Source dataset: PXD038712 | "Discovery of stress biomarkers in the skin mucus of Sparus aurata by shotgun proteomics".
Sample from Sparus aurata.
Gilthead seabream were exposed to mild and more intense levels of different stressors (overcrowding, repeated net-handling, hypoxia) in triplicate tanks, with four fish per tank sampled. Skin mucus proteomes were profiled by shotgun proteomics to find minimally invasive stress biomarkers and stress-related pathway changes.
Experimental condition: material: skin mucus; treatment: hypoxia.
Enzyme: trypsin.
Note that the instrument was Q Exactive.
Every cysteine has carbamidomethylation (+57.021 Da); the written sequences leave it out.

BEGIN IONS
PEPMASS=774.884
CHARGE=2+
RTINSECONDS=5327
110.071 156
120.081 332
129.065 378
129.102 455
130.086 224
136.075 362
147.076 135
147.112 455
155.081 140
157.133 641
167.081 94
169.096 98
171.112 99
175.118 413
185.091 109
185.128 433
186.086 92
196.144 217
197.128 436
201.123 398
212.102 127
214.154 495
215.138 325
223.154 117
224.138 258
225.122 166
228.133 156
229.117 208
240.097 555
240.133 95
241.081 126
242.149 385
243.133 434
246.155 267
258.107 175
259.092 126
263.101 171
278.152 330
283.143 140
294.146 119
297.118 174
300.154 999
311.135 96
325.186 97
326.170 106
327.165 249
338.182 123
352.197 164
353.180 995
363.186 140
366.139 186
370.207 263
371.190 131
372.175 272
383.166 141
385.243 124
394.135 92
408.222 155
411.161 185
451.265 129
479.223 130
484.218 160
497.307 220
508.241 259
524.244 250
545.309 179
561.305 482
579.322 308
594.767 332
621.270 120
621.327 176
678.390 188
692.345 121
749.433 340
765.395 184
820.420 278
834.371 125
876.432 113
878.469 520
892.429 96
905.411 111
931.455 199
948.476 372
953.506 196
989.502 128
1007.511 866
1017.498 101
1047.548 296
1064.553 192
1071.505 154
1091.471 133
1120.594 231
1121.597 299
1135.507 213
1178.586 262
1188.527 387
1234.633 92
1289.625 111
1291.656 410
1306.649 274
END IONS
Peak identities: 175.118 (y1 +R), 338.182 (y2 +Y), 451.265 (y3 +L), 579.322 (y4 +Q), 678.390 (y5 +V), 749.433 (y6 +A), 878.469 (y7 +E), 1007.511 (y8 +E), 1120.594 (y9 +I), 1234.633 (y10 +N), 1291.656 (y11 +G), 258.107 (b2 +EQ), 989.502 (y8-H2O), 240.097 (b2-H2O), 241.081 (b2-NH3), 297.118 (b3-H2O), 411.161 (b4-H2O), 524.244 (b5-H2O), 300.154 (internal EAV), 372.175 (internal IEE), 136.075 (Y immonium), 1121.597 (y9 isotope)
Match: EQGNIEEAVQLYR, 0.99
PTMs: none
Theoretical neutral mass: 1547.7580 Da
Share of listed intensity explained: 29%
Bonds covered: 11 of 12
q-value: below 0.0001
Source protein: UDP-N-acetylglucosamine--peptide N-acetylglucosaminyltransferase 110 kDa subunit (OGT, A0A671W747)
Location: 354-366
Taxon: Sparus aurata
Likely also present: QLQMVQAQLTEMK [z=2] - 147.112 (y1), 242.149 (b2), 278.152 (y2), 370.207 (b3), 508.241 (y4), 621.327 (y5), 820.420 (y7), 948.476 (y8), 1047.548 (y9), 1178.586 (y10), 1306.649 (y11)